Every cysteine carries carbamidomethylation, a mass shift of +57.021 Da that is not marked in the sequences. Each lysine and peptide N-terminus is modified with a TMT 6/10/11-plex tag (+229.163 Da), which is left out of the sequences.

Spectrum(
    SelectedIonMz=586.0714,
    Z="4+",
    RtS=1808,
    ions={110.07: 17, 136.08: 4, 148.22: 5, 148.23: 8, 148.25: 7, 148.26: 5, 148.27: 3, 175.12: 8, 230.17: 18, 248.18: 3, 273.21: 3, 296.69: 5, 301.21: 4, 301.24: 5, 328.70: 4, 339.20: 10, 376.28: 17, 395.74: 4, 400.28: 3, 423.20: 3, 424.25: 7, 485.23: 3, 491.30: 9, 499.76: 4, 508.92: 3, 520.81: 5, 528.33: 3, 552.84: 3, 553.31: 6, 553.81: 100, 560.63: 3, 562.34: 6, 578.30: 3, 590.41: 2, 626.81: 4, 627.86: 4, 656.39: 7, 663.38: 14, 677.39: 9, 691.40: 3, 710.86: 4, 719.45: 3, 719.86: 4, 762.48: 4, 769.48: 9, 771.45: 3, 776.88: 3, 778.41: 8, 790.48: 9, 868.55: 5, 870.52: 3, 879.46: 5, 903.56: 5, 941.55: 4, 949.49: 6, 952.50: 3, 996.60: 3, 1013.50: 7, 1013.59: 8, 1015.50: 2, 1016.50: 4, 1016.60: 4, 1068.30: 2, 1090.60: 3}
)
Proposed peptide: HGPVGLLHVDAHTDTADK
Chance of being right: 0.99
Not ruled out: nothing close
Modifications: only the fixed ones; Molecular formula: C97[13C]8H167N27[15N]2O31; Calculated mass: 2340.2592 Da; Observed mass: 2340.256 Da; Order not shown by the fragments: H1-G2, P3-G5, V9-D10, A11-H12
Interpreted peaks: 376.28 [y1], 491.30 [y2], 562.34 [y3], 663.38 [y4], 778.41 [y5], 879.46 [y6], 719.86 [y11²⁺], 424.25 [b2], 677.39 [b5], 339.20 [b5²⁺], 790.48 [b6], 395.74 [b6²⁺], 903.56 [b7], 520.81 [b8²⁺], 627.86 [b10²⁺], 499.76 [y7-H2O²⁺], 710.86 [y11-H2O²⁺], 762.48 [a6], 423.20 [internal-HVDA], 110.07 [imm H], 230.17 [intact tag]

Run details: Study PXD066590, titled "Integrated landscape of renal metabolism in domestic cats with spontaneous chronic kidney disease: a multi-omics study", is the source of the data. Taxon: Felis catus. The sample: material: kidney medulla. Digest: trypsin. The spectra were recorded on Orbitrap Fusion Lumos.